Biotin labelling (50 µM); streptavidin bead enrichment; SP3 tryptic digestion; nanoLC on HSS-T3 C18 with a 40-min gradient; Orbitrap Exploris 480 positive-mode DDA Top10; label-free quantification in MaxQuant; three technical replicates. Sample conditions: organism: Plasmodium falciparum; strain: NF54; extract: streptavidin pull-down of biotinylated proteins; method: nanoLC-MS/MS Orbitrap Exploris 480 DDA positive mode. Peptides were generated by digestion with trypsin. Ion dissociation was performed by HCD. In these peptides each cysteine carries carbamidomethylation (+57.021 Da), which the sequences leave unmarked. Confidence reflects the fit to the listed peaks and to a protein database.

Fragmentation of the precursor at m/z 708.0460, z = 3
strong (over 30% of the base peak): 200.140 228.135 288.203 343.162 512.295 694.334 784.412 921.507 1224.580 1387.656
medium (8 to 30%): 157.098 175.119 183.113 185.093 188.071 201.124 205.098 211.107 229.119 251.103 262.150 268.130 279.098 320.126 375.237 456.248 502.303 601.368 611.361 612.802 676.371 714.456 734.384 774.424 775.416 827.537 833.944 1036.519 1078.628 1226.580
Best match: NLDLVTN[+0.9840]GTDNHLIVVDLR
Match probability: 95%
Competing matches: -
Formula: C91H152N26O32; Precursor error: +4.5 ppm; Intensity explained: 50%
Peak assignments: y1 (175.119) | internal-VT-H2O (183.113) | a2 (200.140) | internal-VT (201.124) | b2-NH3 (211.107) | b2 (228.135) | internal-LD (229.119) | y2 (288.203) | b3 (343.162) | b4 (456.248) | y4 (502.303) | y5 (601.368) | y12(2+) (676.371) | y6 (714.456) | y14(2+) (784.412) | y7 (827.537) | y15(2+) (833.944)